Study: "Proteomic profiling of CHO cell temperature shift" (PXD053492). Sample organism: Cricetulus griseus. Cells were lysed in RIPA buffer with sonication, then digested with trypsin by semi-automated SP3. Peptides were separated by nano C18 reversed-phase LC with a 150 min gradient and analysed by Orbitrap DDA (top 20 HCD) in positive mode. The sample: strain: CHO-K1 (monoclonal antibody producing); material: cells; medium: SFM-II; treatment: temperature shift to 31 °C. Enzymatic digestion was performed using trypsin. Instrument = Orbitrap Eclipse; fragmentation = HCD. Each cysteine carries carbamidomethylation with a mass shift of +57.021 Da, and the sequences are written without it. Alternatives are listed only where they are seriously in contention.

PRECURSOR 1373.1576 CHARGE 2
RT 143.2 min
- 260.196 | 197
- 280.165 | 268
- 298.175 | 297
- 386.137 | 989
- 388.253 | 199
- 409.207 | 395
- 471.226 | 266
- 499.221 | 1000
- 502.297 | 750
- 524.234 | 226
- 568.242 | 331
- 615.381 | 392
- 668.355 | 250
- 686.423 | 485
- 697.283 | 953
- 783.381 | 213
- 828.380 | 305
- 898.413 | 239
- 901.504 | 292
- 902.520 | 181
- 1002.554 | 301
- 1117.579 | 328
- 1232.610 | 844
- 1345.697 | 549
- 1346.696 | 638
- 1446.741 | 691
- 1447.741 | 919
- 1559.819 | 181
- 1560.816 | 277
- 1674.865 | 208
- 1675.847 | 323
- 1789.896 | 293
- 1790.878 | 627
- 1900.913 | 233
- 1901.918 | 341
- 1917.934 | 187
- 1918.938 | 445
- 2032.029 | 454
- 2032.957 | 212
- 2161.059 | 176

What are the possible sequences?
(ac)-MDPLSELQDDLTLDDTSQALNQLK (confidence 99%)

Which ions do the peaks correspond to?
260.196 y2
280.165 int(PLS-18)
298.175 int(PLS)
386.137 b3
388.253 y3
471.226 a4
499.221 b4
502.297 y4
568.242 b5-18
615.381 y5
668.355 int(PLSELQ)
686.423 y6
697.283 b6-18
828.380 b7
901.504 y8
1002.554 y9
1117.579 y10
1232.610 y11
1345.697 y12
1346.696 y12 M+1
1446.741 y13
1447.741 y13 M+1
1559.819 y14
1560.816 y14 M+1
1674.865 y15
1789.896 y16
1900.913 y17-17
1901.918 y17-17 M+1
1917.934 y17

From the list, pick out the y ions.
y2, y3, y4, y5, y6, y8, y9, y10, y11, y12, y13, y14, y15, y16 and y17.

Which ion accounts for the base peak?
What appears at m/z 499.221 is b4, namely the first 4 residues (MDPL), charge 1+.

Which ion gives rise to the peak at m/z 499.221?
The peak at m/z 499.221 comes from b4, that is, the first 4 residues (MDPL), charge 1+.

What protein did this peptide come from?
Rho GTPase-activating protein 1 (Arhgap1, G3GYJ1), residues 1 to 24.